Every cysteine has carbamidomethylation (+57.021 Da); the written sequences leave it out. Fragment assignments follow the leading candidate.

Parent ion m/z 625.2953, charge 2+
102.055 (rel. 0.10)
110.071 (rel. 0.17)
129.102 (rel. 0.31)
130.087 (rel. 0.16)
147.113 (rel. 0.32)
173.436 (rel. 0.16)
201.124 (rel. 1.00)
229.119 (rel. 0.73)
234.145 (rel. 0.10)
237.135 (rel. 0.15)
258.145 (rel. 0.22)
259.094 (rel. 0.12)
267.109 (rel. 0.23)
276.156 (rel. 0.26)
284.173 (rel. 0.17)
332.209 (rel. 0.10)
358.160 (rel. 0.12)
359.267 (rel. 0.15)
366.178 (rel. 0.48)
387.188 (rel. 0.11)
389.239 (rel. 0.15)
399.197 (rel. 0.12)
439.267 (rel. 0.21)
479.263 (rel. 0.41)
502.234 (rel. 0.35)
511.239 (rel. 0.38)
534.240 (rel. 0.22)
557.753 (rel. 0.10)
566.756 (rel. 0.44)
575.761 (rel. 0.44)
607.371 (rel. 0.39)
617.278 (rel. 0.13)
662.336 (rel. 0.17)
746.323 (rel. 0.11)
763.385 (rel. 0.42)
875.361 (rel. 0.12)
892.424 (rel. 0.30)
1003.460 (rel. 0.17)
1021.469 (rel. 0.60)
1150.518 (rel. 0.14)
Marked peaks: [(147.113, "y_1 +K"), (276.156, "y_2 +E"), (534.240, "y_4 +EE"), (662.336, "y_5 +K"), (763.385, "y_6 +T"), (892.424, "y_7 +E"), (1021.469, "y_8 +E"), (511.239, "y_8^2"), (1150.518, "y_9 +E"), (575.761, "y_9^2"), (229.119, "b_2 +VE"), (358.160, "b_3 +E"), (129.102, "y_1-H2O"), (130.087, "y_1-NH3"), (258.145, "y_2-H2O"), (387.188, "y_3-H2O"), (1003.460, "y_8-H2O"), (502.234, "y_8-H2O^2"), (566.756, "y_9-H2O^2"), (201.124, "a_2"), (259.094, "internal EE"), (102.055, "Imm-E")]
Proposed peptide: VEEETKEEEK
Confidence: 99%
Also possible: nothing close
Modifications: none
Formula: C51H84N12O24
Monoisotopic mass: 1248.5721 Da
Mass error: +3.1 ppm
Explained intensity: 67%
Bond coverage: 8 of 9
Measured neutral mass: 1248.576 Da
Order not shown by the fragments: none

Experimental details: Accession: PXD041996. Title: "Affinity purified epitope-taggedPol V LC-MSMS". The sample originates from Arabidopsis thaliana. Digestion was done with trypsin. Run on Q Exactive, fragmented with HCD.